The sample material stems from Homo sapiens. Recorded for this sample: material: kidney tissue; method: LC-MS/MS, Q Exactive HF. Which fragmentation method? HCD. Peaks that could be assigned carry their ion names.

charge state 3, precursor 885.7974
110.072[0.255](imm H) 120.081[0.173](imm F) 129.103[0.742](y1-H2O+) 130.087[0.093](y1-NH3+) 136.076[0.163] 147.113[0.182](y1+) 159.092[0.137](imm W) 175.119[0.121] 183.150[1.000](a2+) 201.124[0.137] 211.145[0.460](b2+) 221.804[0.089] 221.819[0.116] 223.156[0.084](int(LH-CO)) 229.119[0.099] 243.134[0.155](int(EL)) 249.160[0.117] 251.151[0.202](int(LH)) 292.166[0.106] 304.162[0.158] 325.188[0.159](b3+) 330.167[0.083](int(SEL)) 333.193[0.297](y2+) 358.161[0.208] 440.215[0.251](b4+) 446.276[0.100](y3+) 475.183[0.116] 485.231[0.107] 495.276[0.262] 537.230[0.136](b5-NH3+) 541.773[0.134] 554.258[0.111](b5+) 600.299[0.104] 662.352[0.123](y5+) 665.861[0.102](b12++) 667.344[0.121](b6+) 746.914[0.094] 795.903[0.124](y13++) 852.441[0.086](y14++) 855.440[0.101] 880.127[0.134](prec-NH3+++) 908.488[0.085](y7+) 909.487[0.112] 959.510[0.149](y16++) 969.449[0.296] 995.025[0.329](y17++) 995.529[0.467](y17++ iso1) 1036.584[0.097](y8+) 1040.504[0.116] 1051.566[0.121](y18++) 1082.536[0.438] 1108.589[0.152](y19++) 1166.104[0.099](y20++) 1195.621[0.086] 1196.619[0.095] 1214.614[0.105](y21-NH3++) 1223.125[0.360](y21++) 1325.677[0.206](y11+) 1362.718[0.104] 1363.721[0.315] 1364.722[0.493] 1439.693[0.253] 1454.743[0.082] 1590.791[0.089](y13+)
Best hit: PLNDNIATLLHQSSDKFVSELWK
Confidence: firm, 99%
Runners-up: none
Modifications: none
Calculated mass: 2654.3704 Da
Share of listed intensity explained: 62%
Cleavages seen: 15 of 22
Protein: Myosin-9 (MYH9, P35579)
Taxon: Homo sapiens